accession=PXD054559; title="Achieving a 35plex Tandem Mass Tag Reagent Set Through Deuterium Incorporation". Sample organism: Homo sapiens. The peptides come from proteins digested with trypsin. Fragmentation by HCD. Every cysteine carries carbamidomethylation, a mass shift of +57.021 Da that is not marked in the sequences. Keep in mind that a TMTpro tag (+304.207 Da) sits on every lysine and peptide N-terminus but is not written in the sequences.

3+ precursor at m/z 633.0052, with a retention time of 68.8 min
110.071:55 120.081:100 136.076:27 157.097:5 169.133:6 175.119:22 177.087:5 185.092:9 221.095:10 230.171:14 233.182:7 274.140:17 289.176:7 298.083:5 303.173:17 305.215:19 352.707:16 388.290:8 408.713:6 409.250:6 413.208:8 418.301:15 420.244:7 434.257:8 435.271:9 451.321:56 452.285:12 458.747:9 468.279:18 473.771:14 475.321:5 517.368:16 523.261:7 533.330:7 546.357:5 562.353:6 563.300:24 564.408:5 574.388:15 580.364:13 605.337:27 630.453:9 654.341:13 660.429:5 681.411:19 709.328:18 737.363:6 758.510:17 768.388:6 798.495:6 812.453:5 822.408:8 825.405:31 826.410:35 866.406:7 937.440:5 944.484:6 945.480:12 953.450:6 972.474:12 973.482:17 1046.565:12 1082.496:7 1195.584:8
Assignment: FSDNGFLMTEK
ID confidence: 0.99
Runners-up: none found
Elemental formula: C73[13C]14H135N15[15N]4O25S; Calculated monoisotopic mass: 1895.9948 Da; Mass error: -0.6 ppm; Matched intensity: 32%; Bond coverage: 9 of 10; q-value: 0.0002; Protein match: Beta-mannosidase (MANBA, O00462); Position in protein: 839-849; Organism: Homo sapiens; Residues whose order the peaks leave open: S2-D3
Peak labels:
  120.081 Imm-F
  451.321 y(1)
  825.405 b(5)
  305.215 intact tag
  681.411 y(3)
  654.341 b(3)
  580.364 y(2)
  972.474 b(6)
  452.285 b(1)
  944.484 a(6)
  768.388 b(4)
  562.353 y(2)-H2O
  812.453 y(4)